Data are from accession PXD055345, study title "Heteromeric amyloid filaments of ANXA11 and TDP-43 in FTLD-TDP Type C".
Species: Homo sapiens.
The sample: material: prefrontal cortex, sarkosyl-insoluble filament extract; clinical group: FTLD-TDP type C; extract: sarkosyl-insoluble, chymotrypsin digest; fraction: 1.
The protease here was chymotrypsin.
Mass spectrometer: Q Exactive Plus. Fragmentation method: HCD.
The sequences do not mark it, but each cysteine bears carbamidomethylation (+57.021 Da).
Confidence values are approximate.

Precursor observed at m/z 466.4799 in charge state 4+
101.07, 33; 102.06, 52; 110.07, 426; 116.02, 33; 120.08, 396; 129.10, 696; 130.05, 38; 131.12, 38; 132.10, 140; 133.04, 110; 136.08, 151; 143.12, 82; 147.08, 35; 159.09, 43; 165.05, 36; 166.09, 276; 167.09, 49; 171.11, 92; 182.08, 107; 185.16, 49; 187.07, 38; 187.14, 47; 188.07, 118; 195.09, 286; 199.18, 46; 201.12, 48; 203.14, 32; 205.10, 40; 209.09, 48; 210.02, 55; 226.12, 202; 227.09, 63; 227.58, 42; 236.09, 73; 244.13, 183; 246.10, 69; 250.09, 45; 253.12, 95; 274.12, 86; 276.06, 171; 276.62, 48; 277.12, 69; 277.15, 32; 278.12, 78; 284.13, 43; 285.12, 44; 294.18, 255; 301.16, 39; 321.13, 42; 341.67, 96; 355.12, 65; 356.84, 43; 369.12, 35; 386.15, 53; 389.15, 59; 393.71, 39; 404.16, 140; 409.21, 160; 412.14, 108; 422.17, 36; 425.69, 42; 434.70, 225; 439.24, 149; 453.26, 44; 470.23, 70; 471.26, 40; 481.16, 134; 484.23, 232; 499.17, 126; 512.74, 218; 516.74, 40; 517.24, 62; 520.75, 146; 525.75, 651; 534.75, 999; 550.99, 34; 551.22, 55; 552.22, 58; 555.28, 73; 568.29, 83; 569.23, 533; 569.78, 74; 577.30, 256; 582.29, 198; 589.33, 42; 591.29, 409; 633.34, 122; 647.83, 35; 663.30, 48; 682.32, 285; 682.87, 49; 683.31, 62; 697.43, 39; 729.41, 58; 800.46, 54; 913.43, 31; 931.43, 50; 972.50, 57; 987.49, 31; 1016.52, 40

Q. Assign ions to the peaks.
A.
166.09	y1
294.18	y2
409.21	y3
569.23	y4
285.12	y4 2+
682.32	y5
341.67	y5 2+
633.34	y10 2+
682.87	y11 2+
195.09	b2
355.12	b3
412.14	b4
499.17	b5
250.09	b5 2+
434.70	b8 2+
484.23	b9 2+
534.75	b10 2+
356.84	b10 3+
591.29	b11 2+
647.83	b12 2+
277.15	y2-NH3
552.22	y4-NH3
481.16	b5-H2O
425.69	b8-H2O 2+
525.75	b10-H2O 2+
582.29	b11-H2O 2+
167.09	a2
201.12	int(VT)
244.13	int(DK)
274.12	int(LC)
276.06	int(CD)
389.15	int(LCD)
404.16	int(CDK)
471.26	int(NRVT)
517.24	int(LCDK)
110.07	Imm-H
120.08	Imm-F
133.04	Imm-C(cam)

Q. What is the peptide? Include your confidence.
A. HGCGSVNRVTILCDKF, probability 0.99

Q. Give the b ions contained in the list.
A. b2, b3, b4, b5, b8, b9, b10, b11 and b12.

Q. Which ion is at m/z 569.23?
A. That's y4 at m/z 569.23, in other words the last 4 residues (CDKF), charge 1+.

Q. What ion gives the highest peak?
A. m/z 534.75 is due to b10 2+, that is, the first 10 residues (HGCGSVNRVT), charge 2+.